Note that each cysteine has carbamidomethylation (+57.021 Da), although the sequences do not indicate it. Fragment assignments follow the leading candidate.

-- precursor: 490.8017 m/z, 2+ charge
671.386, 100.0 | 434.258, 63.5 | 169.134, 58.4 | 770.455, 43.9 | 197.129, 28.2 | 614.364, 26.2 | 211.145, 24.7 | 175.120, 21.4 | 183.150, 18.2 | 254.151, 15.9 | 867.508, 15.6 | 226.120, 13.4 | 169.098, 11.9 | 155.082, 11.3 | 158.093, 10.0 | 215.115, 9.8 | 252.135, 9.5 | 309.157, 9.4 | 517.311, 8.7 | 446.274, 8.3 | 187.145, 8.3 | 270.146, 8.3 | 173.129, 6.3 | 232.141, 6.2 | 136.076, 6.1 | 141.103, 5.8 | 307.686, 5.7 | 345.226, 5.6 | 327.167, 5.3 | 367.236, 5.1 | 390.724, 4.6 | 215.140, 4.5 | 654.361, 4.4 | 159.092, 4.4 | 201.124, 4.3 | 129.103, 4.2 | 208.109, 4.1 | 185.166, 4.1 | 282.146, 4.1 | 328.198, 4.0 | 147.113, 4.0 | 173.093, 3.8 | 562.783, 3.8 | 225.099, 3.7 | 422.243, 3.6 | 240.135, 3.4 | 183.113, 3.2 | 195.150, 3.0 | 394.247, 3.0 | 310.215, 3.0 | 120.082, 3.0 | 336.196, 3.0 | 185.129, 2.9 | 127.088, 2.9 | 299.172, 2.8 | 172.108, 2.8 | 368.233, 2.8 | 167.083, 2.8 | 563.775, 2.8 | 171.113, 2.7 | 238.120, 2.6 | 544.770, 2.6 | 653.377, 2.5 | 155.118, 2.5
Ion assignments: 127.09 -> internal GP-CO, 141.10 -> internal PA-CO, 155.08 -> internal GP, 158.09 -> y1-NH3, 169.10 -> internal PA, 169.13 -> internal PV-CO, 171.11 -> internal LG, 173.09 -> internal AT, 175.12 -> y1, 183.15 -> a2, 187.15 -> internal TL-CO, 197.13 -> internal PV, 211.15 -> b2, 215.12 -> y2-NH3, 215.14 -> internal TL, 226.12 -> internal GPA, 232.14 -> y2, 252.14 -> internal PAT-H2O, 254.15 -> internal PVG, 270.15 -> internal PAT, 299.17 -> y6-NH3++, 307.69 -> y6++, 310.22 -> b3, 327.17 -> internal GPAT, 328.20 -> y3-NH3, 336.20 -> y7++, 345.23 -> y3, 367.24 -> b4, 422.24 -> internal PVGPA, 434.26 -> y9++, 446.27 -> y4, 517.31 -> y5, 614.36 -> y6, 653.38 -> y7-H2O, 654.36 -> y7-NH3, 671.39 -> y7, 770.46 -> y8, 867.51 -> y9
Rank 1: IPVGPATLGR
Confidence: 99%
Chemical formula: C44H77N13O12 | Theoretical neutral mass: 979.5815 Da | Error: +7.5 ppm | Bonds covered: 9 of 9 | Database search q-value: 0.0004 | From protein: ATP synthase subunit beta (MGAL_10B034457, A0A8B6H7T7) | Protein's organism: Mytilus galloprovincialis | Measured neutral mass: 979.589 Da | Residues the ladder does not order: none

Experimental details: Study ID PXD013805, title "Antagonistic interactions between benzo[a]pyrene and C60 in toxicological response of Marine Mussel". The sample was prepared from Mytilus galloprovincialis. Proteins were cut into peptides with trypsin. Which instrument? LTQ Orbitrap Velos.